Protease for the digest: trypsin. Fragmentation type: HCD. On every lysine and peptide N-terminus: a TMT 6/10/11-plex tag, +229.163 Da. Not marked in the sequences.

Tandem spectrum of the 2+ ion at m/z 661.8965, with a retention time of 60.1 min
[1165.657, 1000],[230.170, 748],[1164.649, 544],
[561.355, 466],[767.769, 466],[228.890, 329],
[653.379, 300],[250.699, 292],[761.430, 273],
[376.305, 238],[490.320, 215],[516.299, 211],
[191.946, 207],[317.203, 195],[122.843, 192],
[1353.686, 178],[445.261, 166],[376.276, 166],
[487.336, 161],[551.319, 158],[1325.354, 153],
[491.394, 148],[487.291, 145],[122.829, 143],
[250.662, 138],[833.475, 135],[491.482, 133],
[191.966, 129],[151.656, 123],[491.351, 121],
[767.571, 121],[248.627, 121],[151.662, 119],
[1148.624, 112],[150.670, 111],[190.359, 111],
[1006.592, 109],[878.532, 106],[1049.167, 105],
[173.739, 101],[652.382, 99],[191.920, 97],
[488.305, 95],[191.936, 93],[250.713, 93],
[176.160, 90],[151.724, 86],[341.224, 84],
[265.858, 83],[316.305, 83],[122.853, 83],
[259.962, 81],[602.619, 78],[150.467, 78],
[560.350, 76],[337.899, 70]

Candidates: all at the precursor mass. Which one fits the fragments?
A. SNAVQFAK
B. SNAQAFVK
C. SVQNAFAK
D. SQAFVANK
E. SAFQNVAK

D; SQAFVANK. Matched b and y ions: 3 for A, 3 for B, 3 for C, 9 for D and 3 for E.

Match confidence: almost certain, 99%
Interpreted peaks: tag ion 230.170, y3 561.355, precursor-NH3²⁺ 653.379, y2 490.320, b3 516.299, b1 317.203, b2 445.261, y1 376.276, b6 833.475, y7 1006.592, y6 878.532, a3 488.305